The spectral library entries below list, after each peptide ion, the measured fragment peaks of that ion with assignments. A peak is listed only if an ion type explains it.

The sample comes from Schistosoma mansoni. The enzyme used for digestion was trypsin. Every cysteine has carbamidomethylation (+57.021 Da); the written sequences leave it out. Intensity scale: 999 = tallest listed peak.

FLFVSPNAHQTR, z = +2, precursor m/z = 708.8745
110.072; 672 "imm(H)" | 112.087; 57 "imm(R-NH3)" | 120.081; 999 "imm(F)" | 175.119; 443 "y1" | 219.149; 151 "internal FV-CO" |
233.164; 559 "a2" | 247.144; 79 "internal FV" | 261.159; 585 "b2" | 276.166; 68 "y2" | 404.228; 57 "y3" |
408.229; 103 "b3" | 524.255; 51 "y4-NH3" | 541.285; 92 "y4" | 612.318; 96 "y5" | 726.360; 117 "y6" |
806.386; 83 "y7-NH3" | 823.414; 686 "y7" | 893.420; 74 "y8-NH3" | 910.448; 663 "y8" | 1009.519; 290 "y9" |
1156.586; 212 "y10"
Confidence: 0.99

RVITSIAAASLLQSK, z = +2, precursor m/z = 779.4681
129.102; 999 "y1-H2O" | 130.086; 420 "y1-NH3" | 147.113; 644 "y1" | 234.145; 404 "y2" | 345.176; 227 "y3-NH3" |
362.203; 136 "y3" | 741.451; 224 "b7" | 812.498; 269 "b8" | 952.560; 533 "b10-H2O" | 970.575; 345 "b10" |
1055.663; 210 "a11" | 1083.661; 358 "b11" | 1196.748; 186 "b12"
Confidence: 0.99